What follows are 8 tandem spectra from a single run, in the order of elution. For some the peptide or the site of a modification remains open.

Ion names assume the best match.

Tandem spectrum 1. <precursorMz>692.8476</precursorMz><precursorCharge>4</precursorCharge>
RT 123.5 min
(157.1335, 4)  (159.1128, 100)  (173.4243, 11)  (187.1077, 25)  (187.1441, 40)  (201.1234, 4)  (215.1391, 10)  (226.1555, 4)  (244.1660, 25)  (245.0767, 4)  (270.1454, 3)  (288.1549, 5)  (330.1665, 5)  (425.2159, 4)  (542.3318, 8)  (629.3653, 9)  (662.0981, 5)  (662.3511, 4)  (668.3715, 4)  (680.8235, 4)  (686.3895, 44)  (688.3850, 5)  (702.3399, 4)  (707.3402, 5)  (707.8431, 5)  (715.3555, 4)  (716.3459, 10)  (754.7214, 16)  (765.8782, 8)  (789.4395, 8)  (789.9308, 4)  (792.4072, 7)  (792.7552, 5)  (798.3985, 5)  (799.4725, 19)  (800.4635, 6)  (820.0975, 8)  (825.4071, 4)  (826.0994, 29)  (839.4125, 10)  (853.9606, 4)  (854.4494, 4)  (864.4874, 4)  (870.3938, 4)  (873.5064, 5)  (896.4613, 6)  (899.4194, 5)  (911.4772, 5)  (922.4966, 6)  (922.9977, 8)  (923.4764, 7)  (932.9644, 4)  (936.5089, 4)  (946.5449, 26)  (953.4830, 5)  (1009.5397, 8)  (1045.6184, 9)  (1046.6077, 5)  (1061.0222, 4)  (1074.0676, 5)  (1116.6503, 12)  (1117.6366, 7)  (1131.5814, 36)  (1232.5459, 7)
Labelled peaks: -
Candidate: no confident match
Precursor neutral mass: 2767.361 Da

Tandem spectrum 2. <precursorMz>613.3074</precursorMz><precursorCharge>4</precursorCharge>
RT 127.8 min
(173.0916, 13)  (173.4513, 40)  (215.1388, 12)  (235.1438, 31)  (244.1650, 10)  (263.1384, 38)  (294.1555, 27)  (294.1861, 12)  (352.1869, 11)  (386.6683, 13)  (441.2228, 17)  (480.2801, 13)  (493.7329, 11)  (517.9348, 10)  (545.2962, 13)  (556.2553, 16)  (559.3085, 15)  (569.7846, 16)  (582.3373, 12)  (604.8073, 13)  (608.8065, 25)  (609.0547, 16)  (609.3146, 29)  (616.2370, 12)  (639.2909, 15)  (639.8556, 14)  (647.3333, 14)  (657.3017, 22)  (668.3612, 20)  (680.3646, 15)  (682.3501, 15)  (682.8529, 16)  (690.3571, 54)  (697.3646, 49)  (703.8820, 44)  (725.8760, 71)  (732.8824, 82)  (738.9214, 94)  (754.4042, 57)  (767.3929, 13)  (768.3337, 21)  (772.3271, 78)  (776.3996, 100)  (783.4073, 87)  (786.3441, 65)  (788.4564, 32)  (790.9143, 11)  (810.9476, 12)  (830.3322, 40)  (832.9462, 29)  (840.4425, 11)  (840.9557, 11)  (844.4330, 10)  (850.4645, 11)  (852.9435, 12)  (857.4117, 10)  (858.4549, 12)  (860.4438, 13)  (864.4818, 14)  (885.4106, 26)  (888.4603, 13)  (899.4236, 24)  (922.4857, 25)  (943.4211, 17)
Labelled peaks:
| m/z | ion |
|---|---|
| 294.1861 | y2 |
| 480.2801 | y3 |
| 609.3146 | y4 |
| 680.3646 | y5 |
| 922.4857 | y7 |
| 582.3373 | y9^2 |
| 639.8556 | y10^2 |
| 697.3646 | y11^2 |
| 732.8824 | y12^2 |
| 783.4073 | y13^2 |
| 294.1555 | b3 |
| 441.2228 | b4 |
| 556.2553 | b5 |
| 657.3017 | b6 |
| 772.3271 | b7 |
| 386.6683 | b7^2 |
| 885.4106 | b8 |
| 493.7329 | b9^2 |
| 888.4603 | y15-H2O^2 |
| 639.2909 | b6-H2O |
| 857.4117 | a8 |
| 608.8065 | prec-H2O^4 |
| 609.0547 | prec-NH3^4 |
Candidate: GVHFDTDLTADDLKELAEK(+58.01)FK (low); alternatively GVHFDTDLTADDLKELAEKFK(+58.01) (very low)
Localization is not certain.
Precursor neutral mass: 2449.200 Da

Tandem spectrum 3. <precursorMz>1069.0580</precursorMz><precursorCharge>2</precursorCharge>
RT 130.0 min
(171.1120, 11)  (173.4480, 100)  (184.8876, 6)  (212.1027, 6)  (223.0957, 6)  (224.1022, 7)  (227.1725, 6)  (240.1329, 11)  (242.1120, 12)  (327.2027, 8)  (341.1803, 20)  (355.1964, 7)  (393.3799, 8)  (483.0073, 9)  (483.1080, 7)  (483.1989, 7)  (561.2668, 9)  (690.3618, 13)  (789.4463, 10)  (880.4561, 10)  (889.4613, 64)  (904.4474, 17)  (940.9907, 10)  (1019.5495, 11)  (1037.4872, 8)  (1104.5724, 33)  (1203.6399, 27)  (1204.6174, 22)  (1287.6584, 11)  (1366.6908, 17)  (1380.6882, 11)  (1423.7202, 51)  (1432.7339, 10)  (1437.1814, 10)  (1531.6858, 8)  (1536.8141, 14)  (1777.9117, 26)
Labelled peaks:
| m/z | ion |
|---|---|
| 690.3618 | y6 |
| 904.4474 | y8 |
| 1104.5724 | y10 |
| 1203.6399 | y11 |
| 1366.6908 | y12 |
| 1423.7202 | y13 |
| 1536.8141 | y14 |
| 1777.9117 | y17 |
| 889.4613 | y17^2 |
| 171.1120 | b2 |
| 880.4561 | y17-H2O^2 |
| 240.1329 | b3-H2O |
| 341.1803 | b4-H2O |
| 224.1022 | PGS-H2O internal |
| 242.1120 | PGS internal |
| 355.1964 | PGSI internal |
Candidate: VASTPGSIGYVSLDVLDDTVK as its M+1 isotope (high)
Modified residues: none; Intensity explained: 55%; Cleavages seen: 9 of 20; Precursor neutral mass: 2136.101 Da (M+1 peak)

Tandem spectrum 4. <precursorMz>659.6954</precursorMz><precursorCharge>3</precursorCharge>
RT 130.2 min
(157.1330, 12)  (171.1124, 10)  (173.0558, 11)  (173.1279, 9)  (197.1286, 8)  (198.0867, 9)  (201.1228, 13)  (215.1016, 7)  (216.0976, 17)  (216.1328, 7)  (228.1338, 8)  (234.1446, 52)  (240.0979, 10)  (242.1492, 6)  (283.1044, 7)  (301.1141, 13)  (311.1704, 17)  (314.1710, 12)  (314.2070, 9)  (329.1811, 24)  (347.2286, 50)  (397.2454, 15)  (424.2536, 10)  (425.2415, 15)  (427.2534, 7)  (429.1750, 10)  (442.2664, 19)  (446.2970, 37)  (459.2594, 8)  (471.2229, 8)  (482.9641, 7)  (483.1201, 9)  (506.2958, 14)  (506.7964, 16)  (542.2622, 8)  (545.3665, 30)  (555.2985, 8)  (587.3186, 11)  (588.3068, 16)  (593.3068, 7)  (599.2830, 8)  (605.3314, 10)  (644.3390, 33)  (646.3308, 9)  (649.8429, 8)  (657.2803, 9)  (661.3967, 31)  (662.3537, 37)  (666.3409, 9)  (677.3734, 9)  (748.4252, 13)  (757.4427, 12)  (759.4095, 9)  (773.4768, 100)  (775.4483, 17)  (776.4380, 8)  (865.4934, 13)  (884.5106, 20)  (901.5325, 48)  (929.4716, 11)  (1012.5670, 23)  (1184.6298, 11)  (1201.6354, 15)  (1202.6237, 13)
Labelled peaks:
| m/z | ion |
|---|---|
| 234.1446 | y2 |
| 347.2286 | y3 |
| 446.2970 | y4 |
| 545.3665 | y5 |
| 773.4768 | y7 |
| 901.5325 | y8 |
| 1201.6354 | y11 |
| 216.0976 | b2 |
| 329.1811 | b3 |
| 442.2664 | b4 |
| 605.3314 | b5 |
| 662.3537 | b6 |
| 216.1328 | y2-H2O |
| 884.5106 | y8-NH3 |
| 1012.5670 | y9-NH3 |
| 506.2958 | y9-H2O^2 |
| 1184.6298 | y11-NH3 |
| 677.3734 | y13-H2O^2 |
| 198.0867 | b2-H2O |
| 311.1704 | b3-H2O |
| 424.2536 | b4-H2O |
| 425.2415 | b4-NH3 |
| 587.3186 | b5-H2O |
| 588.3068 | b5-NH3 |
| 644.3390 | b6-H2O |
| 929.4716 | b9-H2O |
| 171.1124 | GI internal |
| 173.0558 | GD internal |
| 173.1279 | SL-CO internal |
| 201.1228 | SL internal |
| 215.1016 | DV internal |
| 228.1338 | GIG internal |
| 242.1492 | QL internal |
| 301.1141 | GDQ internal |
| 314.1710 | DVV internal |
| 314.2070 | SLL internal |
| 427.2534 | LDVV internal |
| 429.1750 | GDQQ internal |
| 506.7964 | y9-H2O^2+i |
Candidate: QSLLYGIGDQQLDVVLSK as its M+1 isotope (high)
Modified residues: none; Intensity explained: 74%; Cleavages seen: 12 of 17; Precursor neutral mass: 1976.064 Da (M+1 peak)

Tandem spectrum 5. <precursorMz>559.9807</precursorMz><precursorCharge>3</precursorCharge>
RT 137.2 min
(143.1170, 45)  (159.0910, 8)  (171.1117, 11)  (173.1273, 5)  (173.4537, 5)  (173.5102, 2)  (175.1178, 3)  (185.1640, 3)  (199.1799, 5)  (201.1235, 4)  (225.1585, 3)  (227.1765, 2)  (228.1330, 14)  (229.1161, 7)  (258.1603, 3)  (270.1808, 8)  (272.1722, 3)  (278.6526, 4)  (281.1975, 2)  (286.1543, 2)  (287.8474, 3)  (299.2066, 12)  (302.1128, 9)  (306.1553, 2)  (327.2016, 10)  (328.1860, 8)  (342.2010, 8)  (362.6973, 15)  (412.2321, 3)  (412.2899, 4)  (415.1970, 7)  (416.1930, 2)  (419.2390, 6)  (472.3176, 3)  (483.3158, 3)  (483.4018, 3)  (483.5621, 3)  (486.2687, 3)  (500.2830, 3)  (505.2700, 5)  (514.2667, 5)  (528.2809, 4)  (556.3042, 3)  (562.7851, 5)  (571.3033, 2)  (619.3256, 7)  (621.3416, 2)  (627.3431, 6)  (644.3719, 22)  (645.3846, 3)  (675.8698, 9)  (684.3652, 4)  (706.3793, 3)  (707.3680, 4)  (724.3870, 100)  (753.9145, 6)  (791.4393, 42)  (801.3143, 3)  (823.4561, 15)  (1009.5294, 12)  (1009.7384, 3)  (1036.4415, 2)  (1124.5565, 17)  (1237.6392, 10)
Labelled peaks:
| m/z | ion |
|---|---|
| 175.1178 | y1 |
| 272.1722 | y2 |
| 419.2390 | y3 |
| 556.3042 | y4 |
| 278.6526 | y4^2 |
| 627.3431 | y5 |
| 724.3870 | y6 |
| 362.6973 | y6^2 |
| 823.4561 | y7 |
| 412.2321 | y7^2 |
| 1009.5294 | y8 |
| 505.2700 | y8^2 |
| 1124.5565 | y9 |
| 562.7851 | y9^2 |
| 1237.6392 | y10 |
| 619.3256 | y10^2 |
| 675.8698 | y11^2 |
| 753.9145 | y13^2 |
| 171.1117 | b2 |
| 228.1330 | b3 |
| 327.2016 | b4 |
| 707.3680 | y6-NH3 |
| 143.1170 | a2 |
| 299.2066 | a4 |
| 199.1799 | IL-CO internal |
| 201.1235 | LD-CO internal |
| 227.1765 | IL internal |
| 229.1161 | LD internal |
| 258.1603 | WV-CO internal |
| 270.1808 | IGV internal |
| 286.1543 | WV internal |
| 302.1128 | DW internal |
| 306.1553 | PAH internal |
| 342.2010 | ILD internal |
| 415.1970 | LDW internal |
| 514.2667 | LDWV internal |
| 528.2809 | ILDW internal |
| 159.0910 | immonium W |
Candidate: GIGVILDWVPAHFPR as its M+1 isotope (high)
Modified residues: none; Intensity explained: 74%; Cleavages seen: 13 of 14; Precursor neutral mass: 1676.920 Da (M+1 peak)

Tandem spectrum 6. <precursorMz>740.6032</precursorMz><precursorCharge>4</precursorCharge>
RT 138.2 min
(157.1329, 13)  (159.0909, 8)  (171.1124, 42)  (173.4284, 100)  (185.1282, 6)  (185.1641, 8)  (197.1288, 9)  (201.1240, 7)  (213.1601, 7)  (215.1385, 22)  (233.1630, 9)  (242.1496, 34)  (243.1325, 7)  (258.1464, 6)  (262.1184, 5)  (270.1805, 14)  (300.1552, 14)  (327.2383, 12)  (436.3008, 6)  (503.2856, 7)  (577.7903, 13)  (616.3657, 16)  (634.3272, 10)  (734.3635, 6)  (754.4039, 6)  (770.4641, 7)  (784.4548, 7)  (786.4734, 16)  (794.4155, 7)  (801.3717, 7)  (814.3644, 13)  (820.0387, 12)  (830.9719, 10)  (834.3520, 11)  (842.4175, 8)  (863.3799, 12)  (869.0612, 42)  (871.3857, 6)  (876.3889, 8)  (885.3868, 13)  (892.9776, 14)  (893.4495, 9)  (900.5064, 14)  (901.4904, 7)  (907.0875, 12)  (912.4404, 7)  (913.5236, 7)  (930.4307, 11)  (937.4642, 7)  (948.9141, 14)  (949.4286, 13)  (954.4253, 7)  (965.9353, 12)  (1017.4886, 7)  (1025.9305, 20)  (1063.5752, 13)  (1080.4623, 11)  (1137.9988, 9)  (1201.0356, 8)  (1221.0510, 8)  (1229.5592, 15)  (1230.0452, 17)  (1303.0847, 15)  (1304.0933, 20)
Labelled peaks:
| m/z | ion |
|---|---|
| 503.2856 | y4 |
| 616.3657 | y5 |
| 786.4734 | y7 |
| 900.5064 | y8 |
| 1063.5752 | y9 |
| 965.9353 | y16^2 |
| 1080.4623 | y18^2 |
| 1201.0356 | y21^2 |
| 1229.5592 | y22^2 |
| 1303.0847 | y23^2 |
| 171.1124 | b2 |
| 242.1496 | b3 |
| 258.1464 | y2-H2O |
| 871.3857 | y14-H2O^2 |
| 1221.0510 | y22-NH3^2 |
| 262.1184 | FGG internal |
| 159.0909 | immonium W |
Candidate: VAAIFGGAINDGNWNETQYNGLLNIEK and a calcium ion in place of two protons (+37.947 Da), position not fixed by the fragments (low)
Precursor neutral mass: 2958.384 Da

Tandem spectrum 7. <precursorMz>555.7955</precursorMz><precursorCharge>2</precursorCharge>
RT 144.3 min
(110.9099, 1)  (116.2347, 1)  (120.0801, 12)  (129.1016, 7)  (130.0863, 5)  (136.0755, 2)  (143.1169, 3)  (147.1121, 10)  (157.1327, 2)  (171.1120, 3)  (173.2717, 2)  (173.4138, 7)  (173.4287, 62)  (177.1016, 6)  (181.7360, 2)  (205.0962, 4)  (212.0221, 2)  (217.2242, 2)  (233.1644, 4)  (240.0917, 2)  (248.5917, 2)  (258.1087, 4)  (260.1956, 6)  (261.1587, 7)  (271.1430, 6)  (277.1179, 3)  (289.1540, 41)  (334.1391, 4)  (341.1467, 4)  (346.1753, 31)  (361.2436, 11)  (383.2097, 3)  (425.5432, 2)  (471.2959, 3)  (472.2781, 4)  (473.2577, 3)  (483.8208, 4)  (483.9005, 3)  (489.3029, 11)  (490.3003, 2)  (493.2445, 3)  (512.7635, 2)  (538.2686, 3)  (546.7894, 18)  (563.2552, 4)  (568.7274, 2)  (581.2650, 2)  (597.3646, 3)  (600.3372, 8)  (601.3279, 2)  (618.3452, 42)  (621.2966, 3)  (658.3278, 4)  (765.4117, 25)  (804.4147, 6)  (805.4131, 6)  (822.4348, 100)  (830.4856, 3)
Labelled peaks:
| m/z | ion |
|---|---|
| 147.1121 | y1 |
| 260.1956 | y2 |
| 361.2436 | y3 |
| 489.3029 | y4 |
| 618.3452 | y5 |
| 765.4117 | y6 |
| 383.2097 | y6^2 |
| 822.4348 | y7 |
| 289.1540 | b2 |
| 346.1753 | b3 |
| 493.2445 | b4 |
| 129.1016 | y1-H2O |
| 130.0863 | y1-NH3 |
| 471.2959 | y4-H2O |
| 472.2781 | y4-NH3 |
| 600.3372 | y5-H2O |
| 804.4147 | y7-H2O |
| 805.4131 | y7-NH3 |
| 271.1430 | b2-H2O |
| 261.1587 | a2 |
| 546.7894 | prec-H2O^2 |
| 143.1169 | LG-CO internal |
| 171.1120 | LG internal |
| 177.1016 | GF-CO internal |
| 205.0962 | GF internal |
| 258.1087 | EQ internal |
| 277.1179 | FE internal |
| 334.1391 | GFE internal |
| 120.0801 | immonium F |
Candidate: (+27.99)-FLGFEQTLK (medium)
Precursor neutral mass: 1109.576 Da

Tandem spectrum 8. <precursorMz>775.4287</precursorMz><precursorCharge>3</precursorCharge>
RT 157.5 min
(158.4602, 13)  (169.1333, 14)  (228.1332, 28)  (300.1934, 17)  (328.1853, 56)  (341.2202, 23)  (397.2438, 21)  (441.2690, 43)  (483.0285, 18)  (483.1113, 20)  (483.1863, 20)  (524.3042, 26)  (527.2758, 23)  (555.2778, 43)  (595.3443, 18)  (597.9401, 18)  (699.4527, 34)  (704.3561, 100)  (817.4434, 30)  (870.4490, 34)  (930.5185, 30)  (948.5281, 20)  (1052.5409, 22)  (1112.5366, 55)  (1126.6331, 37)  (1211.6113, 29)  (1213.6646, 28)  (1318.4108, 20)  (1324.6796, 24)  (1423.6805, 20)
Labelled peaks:
| m/z | ion |
|---|---|
| 704.3561 | y8 |
| 817.4434 | y9 |
| 930.5185 | y10 |
| 1126.6331 | y12 |
| 1213.6646 | y13 |
| 328.1853 | b3 |
| 441.2690 | b4 |
| 870.4490 | b8 |
| 1324.6796 | y14-NH3 |
| 524.3042 | b5-H2O |
| 595.3443 | b6-H2O |
| 300.1934 | a3 |
| 397.2438 | SPVI internal |
Candidate: (+27.99)-SVLLTAQELQSPVILGVSEGAGK (very low)
Precursor neutral mass: 2323.264 Da

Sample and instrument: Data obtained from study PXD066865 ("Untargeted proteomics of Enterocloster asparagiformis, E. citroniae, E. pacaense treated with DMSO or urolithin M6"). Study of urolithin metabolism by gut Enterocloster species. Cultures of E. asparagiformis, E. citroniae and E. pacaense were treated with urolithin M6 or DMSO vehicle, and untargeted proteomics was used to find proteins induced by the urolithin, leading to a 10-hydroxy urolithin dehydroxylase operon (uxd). Sample details: material: cell lysate; treatment: vehicle (DMSO); time: 4 h. Digest: trypsin. MS used: Orbitrap Fusion.